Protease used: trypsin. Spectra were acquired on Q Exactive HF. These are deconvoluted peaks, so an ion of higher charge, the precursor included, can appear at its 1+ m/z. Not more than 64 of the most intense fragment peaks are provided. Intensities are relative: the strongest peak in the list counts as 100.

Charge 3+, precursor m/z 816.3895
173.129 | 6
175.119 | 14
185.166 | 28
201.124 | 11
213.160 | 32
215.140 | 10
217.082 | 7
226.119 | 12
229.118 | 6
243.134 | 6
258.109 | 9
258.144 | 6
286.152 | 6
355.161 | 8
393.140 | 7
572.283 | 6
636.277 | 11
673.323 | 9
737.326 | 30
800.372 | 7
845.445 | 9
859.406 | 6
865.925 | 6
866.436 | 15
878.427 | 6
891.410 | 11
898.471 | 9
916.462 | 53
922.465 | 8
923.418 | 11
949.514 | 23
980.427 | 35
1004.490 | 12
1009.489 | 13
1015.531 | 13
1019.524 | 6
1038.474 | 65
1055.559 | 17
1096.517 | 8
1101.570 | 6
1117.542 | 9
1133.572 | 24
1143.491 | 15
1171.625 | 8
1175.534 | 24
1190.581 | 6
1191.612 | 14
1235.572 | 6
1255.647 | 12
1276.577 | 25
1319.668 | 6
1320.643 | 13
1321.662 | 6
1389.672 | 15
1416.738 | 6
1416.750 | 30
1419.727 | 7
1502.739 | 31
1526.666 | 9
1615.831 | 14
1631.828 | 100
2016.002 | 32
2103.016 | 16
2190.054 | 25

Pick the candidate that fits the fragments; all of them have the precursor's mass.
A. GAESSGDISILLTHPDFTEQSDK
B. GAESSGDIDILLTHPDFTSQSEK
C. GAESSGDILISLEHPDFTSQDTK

B, that is, GAESSGDIDILLTHPDFTSQSEK. Matched b and y ions by option: 6 for A, 12 for B and 8 for C.

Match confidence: 0.99
Peak identities:
ion	m/z
y_9	1038.474
y_18	2016.002
y_13	1502.739
y_20	2190.054
y_11	1276.577
y_10	1175.534
y_19	2103.016
y_12	1389.672
y_14	1615.831
y_8-18	923.418
b_3	258.109
y_16(2+)	922.465
y_15(2+)	865.925
y_2-18	258.144